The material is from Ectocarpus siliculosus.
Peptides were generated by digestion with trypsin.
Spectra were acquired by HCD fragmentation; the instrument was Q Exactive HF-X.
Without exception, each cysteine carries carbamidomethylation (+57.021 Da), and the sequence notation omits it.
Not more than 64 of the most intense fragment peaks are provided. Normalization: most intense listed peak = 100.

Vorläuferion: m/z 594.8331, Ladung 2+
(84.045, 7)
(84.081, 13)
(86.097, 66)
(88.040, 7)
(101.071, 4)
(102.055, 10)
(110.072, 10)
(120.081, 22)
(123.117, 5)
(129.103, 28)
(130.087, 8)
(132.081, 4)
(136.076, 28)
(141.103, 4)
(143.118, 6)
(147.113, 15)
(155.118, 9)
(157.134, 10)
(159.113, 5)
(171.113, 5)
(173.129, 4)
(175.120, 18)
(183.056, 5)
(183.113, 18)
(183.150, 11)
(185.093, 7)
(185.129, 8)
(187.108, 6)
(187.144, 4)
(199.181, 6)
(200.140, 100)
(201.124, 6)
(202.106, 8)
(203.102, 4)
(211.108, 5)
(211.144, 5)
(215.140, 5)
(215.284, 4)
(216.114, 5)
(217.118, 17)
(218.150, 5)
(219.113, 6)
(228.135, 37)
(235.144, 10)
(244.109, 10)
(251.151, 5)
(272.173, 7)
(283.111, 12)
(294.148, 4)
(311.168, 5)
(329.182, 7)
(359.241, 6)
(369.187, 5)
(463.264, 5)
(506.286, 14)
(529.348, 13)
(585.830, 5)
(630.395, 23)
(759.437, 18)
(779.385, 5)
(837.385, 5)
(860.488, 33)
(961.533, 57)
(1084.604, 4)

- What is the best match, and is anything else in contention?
  NLTTETGLALR (0.99)

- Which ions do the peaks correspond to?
  - 84.045: Imm-E-H2O
- 86.097: Imm-L/I
- 102.055: Imm-E
- 143.118: int(GL-CO)
- 157.134: int(LA-CO)
- 171.113: int(GL)
- 175.120: y(1)
- 185.093: int(TT-H2O)
- 185.129: int(LA)
- 187.144: int(LT-CO)
- 200.140: a(2)
- 203.102: int(TT)
- 211.108: b(2)-NH3
- 215.140: int(LT)
- 228.135: b(2)
- 311.168: b(3)-H2O
- 329.182: b(3)
- 359.241: y(3)
- 529.348: y(5)
- 585.830: parent-H2O^2
- 630.395: y(6)
- 759.437: y(7)
- 860.488: y(8)
- 961.533: y(9)

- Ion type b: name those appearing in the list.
  b2 and b3.